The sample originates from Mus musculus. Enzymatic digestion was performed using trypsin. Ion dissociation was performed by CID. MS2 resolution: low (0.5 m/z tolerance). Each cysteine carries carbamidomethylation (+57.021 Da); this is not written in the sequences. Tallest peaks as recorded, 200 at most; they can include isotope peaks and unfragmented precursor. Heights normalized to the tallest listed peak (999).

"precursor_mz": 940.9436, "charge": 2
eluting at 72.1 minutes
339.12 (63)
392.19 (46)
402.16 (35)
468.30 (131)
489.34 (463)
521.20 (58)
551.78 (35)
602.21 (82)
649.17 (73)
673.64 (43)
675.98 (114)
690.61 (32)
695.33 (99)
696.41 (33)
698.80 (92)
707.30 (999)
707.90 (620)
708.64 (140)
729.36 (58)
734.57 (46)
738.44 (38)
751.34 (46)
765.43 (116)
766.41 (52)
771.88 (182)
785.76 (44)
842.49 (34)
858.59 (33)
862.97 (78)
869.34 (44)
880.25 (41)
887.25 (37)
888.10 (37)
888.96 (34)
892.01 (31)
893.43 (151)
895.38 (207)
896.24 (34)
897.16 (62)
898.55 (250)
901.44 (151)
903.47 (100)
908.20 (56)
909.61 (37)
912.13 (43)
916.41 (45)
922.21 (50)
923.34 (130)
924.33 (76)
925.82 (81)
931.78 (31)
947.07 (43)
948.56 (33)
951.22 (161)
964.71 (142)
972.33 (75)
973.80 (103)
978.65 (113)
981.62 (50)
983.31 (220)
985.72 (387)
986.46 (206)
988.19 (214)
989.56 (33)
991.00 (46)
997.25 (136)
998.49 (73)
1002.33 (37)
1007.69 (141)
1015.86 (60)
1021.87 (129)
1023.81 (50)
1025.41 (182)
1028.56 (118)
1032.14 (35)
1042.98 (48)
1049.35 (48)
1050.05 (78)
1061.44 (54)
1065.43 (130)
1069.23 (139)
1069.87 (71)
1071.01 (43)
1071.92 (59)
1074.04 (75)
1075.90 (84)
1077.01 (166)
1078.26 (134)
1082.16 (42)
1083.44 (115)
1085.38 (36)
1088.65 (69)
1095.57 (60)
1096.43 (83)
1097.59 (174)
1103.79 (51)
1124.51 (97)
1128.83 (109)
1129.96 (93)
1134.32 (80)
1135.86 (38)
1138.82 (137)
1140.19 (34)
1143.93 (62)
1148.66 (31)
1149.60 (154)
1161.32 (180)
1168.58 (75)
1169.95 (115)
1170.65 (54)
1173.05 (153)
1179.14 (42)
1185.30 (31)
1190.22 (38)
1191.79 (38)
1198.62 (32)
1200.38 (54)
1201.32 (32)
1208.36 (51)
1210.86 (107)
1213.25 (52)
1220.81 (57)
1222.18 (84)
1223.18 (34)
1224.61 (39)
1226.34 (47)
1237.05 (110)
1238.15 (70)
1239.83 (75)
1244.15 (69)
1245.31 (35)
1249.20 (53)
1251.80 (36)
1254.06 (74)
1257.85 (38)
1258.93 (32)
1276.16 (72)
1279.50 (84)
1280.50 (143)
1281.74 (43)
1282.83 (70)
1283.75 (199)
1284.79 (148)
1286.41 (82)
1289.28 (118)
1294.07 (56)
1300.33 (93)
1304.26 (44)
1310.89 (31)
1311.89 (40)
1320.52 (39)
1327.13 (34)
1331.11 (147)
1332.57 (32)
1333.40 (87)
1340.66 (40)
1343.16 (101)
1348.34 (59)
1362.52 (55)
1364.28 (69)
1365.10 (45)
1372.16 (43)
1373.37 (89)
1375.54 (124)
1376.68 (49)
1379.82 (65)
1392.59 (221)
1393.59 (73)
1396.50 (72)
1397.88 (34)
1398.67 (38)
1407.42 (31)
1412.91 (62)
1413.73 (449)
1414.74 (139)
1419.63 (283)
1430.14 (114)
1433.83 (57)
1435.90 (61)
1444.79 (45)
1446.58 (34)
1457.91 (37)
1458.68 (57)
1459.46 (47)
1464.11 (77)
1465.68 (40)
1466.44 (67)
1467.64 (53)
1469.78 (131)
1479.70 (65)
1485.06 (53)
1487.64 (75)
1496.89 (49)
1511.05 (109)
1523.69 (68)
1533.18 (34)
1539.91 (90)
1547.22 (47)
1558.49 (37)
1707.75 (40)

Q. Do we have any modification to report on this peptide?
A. Modified: yes (cyclisation to pyroglutamate on the N-terminus and oxidation on M6).

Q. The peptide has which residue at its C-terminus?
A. Arginine (R).

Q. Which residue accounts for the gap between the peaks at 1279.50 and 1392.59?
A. The gap amounts to 113.09; the matching residue is leucine or isoleucine (L/I) at residue mass 113.08.

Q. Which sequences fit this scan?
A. [Gln->pyro-Glu]-QNLEPM[Oxidation]FEQYISNLR
Posterior probability: 0.98

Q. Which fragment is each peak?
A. 339.12 -> b3, 402.16 -> y3, 468.30 -> b4, 489.34 -> y4, 602.21 -> y5, 695.33 -> b6-NH3, 696.41 -> b6-NH3 M+1, 707.30 -> y11++, 765.43 -> y6, 766.41 -> y6 M+1, 771.88 -> y12++, 893.43 -> y7, 988.19 -> b8, 1279.50 -> b10, 1375.54 -> b11-NH3, 1376.68 -> b11-NH3 M+1, 1392.59 -> b11, 1393.59 -> b11 M+1, 1413.73 -> y11, 1414.74 -> y11 M+1, 1479.70 -> b12